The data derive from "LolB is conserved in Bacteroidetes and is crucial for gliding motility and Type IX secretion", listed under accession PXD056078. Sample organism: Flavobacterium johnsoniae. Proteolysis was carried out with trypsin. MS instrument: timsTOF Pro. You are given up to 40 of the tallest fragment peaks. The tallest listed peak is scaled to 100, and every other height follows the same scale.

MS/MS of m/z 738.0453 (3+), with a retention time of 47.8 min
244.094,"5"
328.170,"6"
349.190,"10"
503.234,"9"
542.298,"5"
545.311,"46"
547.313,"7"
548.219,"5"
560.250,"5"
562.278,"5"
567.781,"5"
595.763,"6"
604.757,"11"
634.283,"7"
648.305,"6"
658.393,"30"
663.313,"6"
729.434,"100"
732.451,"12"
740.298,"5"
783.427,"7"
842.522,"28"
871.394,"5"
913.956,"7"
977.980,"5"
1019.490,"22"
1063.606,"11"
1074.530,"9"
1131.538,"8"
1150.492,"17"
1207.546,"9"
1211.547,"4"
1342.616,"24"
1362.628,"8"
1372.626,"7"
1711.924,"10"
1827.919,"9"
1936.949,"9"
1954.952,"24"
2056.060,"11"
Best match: SAVQDFKNEMGYIAIPVMAK
Confidence: secure
Elemental formula: C99H158N24O29S2; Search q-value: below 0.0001; Source protein: Outer membrane protein beta-barrel domain-containing protein (BKM63_02010, A0A1J7CR09); Position in protein: 86-105; Protein's organism: Flavobacterium johnsoniae; Neutral mass: 2211.114 Da; Residues whose order the peaks leave open: S1-V3, K7-E9, M10-G11, P16-V17, M18-K20
Peak annotations:
- y7, 729.434
- y5, 545.311
- y6, 658.393
- y8, 842.522
- y17, 1954.952
- b9, 1019.490
- y3, 349.190
- y15, 1711.924
- b11, 1207.546
- y17-18, 1936.949
- y16^2, 913.956
- b6, 648.305
- b11-17^2, 595.763
- internal-PVM, 328.170
- y17^2, 977.980
- internal-QD, 244.094